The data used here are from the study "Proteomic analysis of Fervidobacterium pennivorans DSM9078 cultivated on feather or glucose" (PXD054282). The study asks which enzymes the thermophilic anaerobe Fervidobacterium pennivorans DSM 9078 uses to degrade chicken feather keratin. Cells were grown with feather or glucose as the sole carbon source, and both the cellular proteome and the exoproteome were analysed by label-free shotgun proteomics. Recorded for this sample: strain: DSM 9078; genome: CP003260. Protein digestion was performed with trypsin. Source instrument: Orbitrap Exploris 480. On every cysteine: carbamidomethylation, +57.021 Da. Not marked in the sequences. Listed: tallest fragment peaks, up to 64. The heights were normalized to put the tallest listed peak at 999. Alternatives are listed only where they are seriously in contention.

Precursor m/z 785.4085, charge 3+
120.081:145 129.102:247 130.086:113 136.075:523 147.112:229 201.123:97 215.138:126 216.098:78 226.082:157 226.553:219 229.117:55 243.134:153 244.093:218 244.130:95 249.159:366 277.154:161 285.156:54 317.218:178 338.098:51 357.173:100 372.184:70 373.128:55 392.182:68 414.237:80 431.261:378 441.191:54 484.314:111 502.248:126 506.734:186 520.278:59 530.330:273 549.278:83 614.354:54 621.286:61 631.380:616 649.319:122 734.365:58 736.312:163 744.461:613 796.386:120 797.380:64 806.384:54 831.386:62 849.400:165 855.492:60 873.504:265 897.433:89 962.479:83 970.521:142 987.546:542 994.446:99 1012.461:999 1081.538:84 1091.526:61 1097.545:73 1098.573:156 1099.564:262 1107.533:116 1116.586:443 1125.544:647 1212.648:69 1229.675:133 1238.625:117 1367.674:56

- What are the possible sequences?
  YLDKEFTDILENELTVNGIK [very strong]

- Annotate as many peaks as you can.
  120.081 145 imm F
129.102 247 y1-H2O
130.086 113 y1-NH3
136.075 523 imm Y
147.112 229 y1
201.123 97 internal TV
215.138 126 internal LT
216.098 78 internal EN-CO
226.082 157 internal EN-H2O
226.553 219 none
229.117 55 internal LD
243.134 153 internal LE
244.093 218 internal EN
244.130 95 internal DK
249.159 366 a2
277.154 161 b2
285.156 54 internal NGI
317.218 178 y3
338.098 51 none
357.173 100 none
372.184 70 internal TVNG
373.128 55 none
392.182 68 b3
414.237 80 y4-NH3
431.261 378 y4
441.191 54 none
484.314 111 none
502.248 126 none
506.734 186 b8^2
520.278 59 b4
530.330 273 y5
549.278 83 none
614.354 54 y6-NH3
621.286 61 none
631.380 616 y6
649.319 122 b5
734.365 58 none
736.312 163 none
744.461 613 y7
796.386 120 b6
797.380 64 none
806.384 54 none
831.386 62 none
849.400 165 none
855.492 60 y8-H2O
873.504 265 y8
897.433 89 b7
962.479 83 b16^2
970.521 142 y9-NH3
987.546 542 y9
994.446 99 b8-H2O
1012.461 999 b8
1081.538 84 none
1091.526 61 none
1097.545 73 a9
1098.573 156 y10-H2O
1099.564 262 y10-NH3
1107.533 116 b9-H2O
1116.586 443 y10
1125.544 647 b9
1212.648 69 y11-NH3
1229.675 133 y11
1238.625 117 b10
1367.674 56 b11

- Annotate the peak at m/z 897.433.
  Peak at m/z 897.433, assigned b7: the first 7 residues (YLDKEFT), charge 1+.